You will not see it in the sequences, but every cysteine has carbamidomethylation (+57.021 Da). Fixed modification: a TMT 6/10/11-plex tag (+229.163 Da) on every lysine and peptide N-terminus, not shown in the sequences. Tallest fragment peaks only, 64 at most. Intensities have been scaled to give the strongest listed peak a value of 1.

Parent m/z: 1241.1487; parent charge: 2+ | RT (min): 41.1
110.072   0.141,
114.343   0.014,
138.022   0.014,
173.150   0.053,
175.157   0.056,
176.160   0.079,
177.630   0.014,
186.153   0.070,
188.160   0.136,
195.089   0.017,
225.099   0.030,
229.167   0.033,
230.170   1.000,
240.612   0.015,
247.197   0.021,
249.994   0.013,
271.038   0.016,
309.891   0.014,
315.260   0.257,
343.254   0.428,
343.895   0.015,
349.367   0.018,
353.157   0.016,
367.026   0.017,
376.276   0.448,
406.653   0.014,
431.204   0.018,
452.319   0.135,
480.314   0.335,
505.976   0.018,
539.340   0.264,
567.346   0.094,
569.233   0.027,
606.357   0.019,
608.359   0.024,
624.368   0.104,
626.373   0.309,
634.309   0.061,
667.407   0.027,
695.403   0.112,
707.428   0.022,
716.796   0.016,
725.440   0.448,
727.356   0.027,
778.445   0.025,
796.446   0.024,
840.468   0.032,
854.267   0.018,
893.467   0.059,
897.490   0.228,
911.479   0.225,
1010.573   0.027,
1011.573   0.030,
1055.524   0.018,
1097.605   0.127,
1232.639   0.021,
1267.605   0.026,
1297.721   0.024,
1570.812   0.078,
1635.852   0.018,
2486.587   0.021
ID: LHSGATDSGETVSIGDVSYK
Conf.: 0.99
Molecular formula: C101[13C]8H175N25[15N]2O38
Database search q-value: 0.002
Protein match: von Willebrand factor A domain-containing protein 8 (Vwa8, Q8CC88)
Position in protein: 46-65
Order not fixed by the main ion series: S8-G9, T11-V12
Annotated peaks: y1 at 376.276, y2 at 539.340, y3 at 626.373, y4 at 725.440, y5 at 840.468, y6 at 897.490, y7 at 1010.573, y8 at 1097.605, y10 at 1297.721, y13 at 1570.812, b1 at 343.254, b2 at 480.314, b3 at 567.346, b4 at 624.368, b5 at 695.403, b6 at 796.446, b7 at 911.479, b9 at 1055.524, y3-H2O at 608.359, y4-H2O at 707.428, b4-H2O at 606.357, b6-H2O at 778.445, b7-H2O at 893.467, b11-H2O at 1267.605, b11-H2O++ at 634.309, b13-H2O++ at 727.356, a1 at 315.260, a2 at 452.319, a5 at 667.407, parent-NH3++ at 1232.639, int. HS at 225.099, int. HSGA at 353.157, immonium H at 110.072, cleaved tag at 230.170, y7 13C at 1011.573

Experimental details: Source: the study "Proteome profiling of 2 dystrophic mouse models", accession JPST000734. Biological source: Mus musculus. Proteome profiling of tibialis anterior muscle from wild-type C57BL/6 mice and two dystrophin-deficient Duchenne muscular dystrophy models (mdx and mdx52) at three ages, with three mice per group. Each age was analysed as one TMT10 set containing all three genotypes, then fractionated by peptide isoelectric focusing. Sample conditions: strain: C57BL/6 background; material: tibialis anterior muscle; health: mixed: healthy and Duchenne muscular dystrophy models; time: 16 weeks of age; multiplexed genotypes: wild type, mdx, mdx52 (3 mice each); fraction: IEF fraction 47. Protease: trypsin. Fragmentation: HCD; instrument: Q Exactive.